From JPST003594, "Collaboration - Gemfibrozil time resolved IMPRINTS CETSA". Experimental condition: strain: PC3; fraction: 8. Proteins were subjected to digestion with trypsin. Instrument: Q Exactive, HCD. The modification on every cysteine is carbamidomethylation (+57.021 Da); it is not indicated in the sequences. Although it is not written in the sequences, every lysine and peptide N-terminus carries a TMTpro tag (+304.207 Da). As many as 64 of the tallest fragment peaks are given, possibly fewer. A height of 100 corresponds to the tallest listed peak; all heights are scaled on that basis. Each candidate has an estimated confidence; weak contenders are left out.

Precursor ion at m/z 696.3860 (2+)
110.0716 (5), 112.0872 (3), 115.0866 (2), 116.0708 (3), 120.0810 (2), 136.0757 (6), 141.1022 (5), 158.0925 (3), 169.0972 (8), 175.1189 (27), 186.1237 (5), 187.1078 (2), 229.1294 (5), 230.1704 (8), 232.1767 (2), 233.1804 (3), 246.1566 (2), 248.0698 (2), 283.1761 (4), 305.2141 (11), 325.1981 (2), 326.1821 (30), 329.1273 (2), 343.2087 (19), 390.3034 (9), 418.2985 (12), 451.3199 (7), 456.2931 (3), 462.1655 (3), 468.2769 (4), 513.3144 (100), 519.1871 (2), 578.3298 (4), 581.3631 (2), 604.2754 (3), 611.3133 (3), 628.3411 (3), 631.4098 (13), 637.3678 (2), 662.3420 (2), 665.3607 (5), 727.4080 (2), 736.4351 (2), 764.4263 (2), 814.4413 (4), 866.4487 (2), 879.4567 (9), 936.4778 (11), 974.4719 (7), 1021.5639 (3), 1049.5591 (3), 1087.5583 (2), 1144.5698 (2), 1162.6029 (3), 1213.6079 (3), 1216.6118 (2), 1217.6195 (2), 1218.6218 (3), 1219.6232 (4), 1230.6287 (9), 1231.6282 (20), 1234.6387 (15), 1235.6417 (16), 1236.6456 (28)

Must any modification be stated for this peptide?
None to report.

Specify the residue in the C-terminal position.
Arginine (R).

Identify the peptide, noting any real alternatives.
ICSVDGIPAR
Assignment confidence: very high

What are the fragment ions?
175.1189 → y1
246.1566 → y2
343.2087 → y3
456.2931 → y4
513.3144 → y5
628.3411 → y6
727.4080 → y7
814.4413 → y8
974.4719 → y9
418.2985 → b1
578.3298 → b2
665.3607 → b3
764.4263 → b4
879.4567 → b5
936.4778 → b6
1049.5591 → b7
158.0925 → y1-NH3
229.1294 → y2-NH3
325.1981 → y3-H2O
326.1821 → y3-NH3
611.3133 → y6-NH3
390.3034 → a1
637.3678 → a3
736.4351 → a4
1021.5639 → a7
141.1022 → int. PA-CO
169.0972 → int. PA
187.1078 → int. SV
248.0698 → int. CS
462.1655 → int. CSVD
112.0872 → immonium R-NH3
305.2141 → cleaved tag